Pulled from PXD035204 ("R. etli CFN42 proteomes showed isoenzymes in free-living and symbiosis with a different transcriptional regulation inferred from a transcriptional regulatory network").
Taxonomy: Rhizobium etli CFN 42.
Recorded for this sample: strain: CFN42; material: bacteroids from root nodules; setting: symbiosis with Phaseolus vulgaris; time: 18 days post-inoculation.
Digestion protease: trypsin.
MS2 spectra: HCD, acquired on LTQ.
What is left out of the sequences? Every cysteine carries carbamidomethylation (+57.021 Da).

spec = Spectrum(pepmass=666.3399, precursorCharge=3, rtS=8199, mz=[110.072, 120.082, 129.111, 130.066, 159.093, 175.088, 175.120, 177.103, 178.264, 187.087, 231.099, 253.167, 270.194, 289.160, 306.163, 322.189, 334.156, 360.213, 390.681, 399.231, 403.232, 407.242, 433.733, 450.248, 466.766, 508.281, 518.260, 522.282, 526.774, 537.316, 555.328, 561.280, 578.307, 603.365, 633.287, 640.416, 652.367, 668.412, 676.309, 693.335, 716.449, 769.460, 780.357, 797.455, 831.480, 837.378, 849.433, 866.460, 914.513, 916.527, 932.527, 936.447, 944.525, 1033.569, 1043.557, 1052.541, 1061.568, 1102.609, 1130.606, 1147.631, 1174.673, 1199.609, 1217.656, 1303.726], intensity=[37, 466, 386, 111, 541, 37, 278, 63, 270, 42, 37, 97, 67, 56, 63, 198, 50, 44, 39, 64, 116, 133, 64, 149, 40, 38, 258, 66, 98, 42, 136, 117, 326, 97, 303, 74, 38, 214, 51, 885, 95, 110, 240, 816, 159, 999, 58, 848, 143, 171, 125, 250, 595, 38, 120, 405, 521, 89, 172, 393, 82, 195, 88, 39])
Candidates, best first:
#1 GLVHPVIDTEVGFDDIDR [firm]
Chemical formula: C88H137N23O30; Theoretical neutral mass: 1995.9902 Da; Matched intensity: 36%; Bond coverage: 12 of 17; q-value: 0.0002; From protein: Probable alcohol dehydrogenase protein (RHE_CH02474, Q2K7D5); Position in protein: 306-323; Taxon: Rhizobium etli; Measured neutral mass: 1995.998 Da; Order not shown by the fragments: G1-H4, P5-V6, I16-D17
Assigned peaks:
H immonium	110.07
F immonium	120.08
y1	175.12
y6(2+)	390.68
y3	403.23
b4	407.24
b9(2+)	466.77
y4	518.26
b10-H2O(2+)	522.28
b6	603.37
y5	633.29
b7	716.45
y6	780.36
b8	831.48
y7	837.38
b9-H2O	914.51
b9	932.53
y8	936.45
a10	1033.57
b10-H2O	1043.56
b10	1061.57
b12	1217.66